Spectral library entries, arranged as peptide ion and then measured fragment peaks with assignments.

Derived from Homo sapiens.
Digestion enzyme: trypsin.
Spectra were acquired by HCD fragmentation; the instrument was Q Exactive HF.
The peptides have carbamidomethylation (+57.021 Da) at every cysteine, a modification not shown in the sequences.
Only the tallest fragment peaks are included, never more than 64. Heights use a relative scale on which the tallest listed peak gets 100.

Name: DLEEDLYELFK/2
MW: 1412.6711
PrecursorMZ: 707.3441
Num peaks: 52
120.08 5 immonium F
121.82 2
127.08 3
129.09 6
129.10 6 y1-H2O
130.09 6 y1-NH3
131.07 9
133.08 4
133.09 100
136.08 2 immonium Y
145.05 5
146.03 2
147.10 35
147.11 7 y1
163.11 5
173.12 3
175.10 3
177.11 23
183.11 4
187.13 3
189.11 2
191.13 7
201.11 3
201.12 88 a2
209.01 2
229.12 24 b2
239.11 21
241.08 3 internal EE-H2O
245.08 4 internal ED
259.09 3 internal EE
293.11 4 internal YE
294.18 12 y2
343.08 3
356.11 4 internal EED-H2O
358.16 7 b3
360.23 2
363.05 3
374.12 5 internal EED
406.20 4 internal LYE
407.26 8 y3
437.54 3
469.19 4 b4-H2O
536.31 8 y4
553.15 2
632.26 3
699.37 11 y5
812.45 5 y6
927.48 9 y7
1056.53 8 y8
1185.57 8 y9
1273.29 3
1353.26 3
Probability: 99%